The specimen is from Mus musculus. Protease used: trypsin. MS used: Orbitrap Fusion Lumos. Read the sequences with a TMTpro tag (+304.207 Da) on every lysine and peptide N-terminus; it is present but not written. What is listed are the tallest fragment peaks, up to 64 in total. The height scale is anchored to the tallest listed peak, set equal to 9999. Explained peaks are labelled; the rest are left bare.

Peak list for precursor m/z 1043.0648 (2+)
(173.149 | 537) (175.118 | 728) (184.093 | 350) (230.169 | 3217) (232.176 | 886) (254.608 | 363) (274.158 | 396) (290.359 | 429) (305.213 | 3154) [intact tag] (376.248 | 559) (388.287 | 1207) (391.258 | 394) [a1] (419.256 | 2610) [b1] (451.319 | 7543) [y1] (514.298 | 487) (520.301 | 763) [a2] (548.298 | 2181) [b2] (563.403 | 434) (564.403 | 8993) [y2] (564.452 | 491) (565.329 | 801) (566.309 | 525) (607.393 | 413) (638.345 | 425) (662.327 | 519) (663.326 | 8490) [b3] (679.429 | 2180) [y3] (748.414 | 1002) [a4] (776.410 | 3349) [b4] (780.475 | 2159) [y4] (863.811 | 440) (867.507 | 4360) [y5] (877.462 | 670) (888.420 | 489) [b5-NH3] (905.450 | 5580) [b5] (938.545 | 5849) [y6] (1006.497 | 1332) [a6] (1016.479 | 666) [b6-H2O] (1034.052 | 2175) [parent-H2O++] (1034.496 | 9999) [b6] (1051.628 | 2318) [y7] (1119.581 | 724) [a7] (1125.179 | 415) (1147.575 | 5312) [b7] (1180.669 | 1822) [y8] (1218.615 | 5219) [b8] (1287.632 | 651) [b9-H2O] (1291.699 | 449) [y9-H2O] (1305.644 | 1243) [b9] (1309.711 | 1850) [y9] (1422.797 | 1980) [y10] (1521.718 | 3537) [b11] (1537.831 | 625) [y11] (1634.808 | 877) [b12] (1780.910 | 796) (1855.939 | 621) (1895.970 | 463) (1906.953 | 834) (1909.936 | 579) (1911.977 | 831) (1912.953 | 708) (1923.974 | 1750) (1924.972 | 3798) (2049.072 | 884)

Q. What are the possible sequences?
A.
#1 NEDLEEIASTDLK 0.99

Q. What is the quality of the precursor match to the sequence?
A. The calculated value is m/z 1043.0640, and the resulting error is +0.8 ppm.

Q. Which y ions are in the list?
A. y1, y2, y3, y4, y5, y6, y7, y8, y9, y10 and y11.

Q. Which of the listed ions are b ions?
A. b1, b2, b3, b4, b5, b6, b7, b8, b9, b11 and b12.

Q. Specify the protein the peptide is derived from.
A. Immunoglobulin-binding protein 1 (Igbp1, Q61249), residues 66 to 78.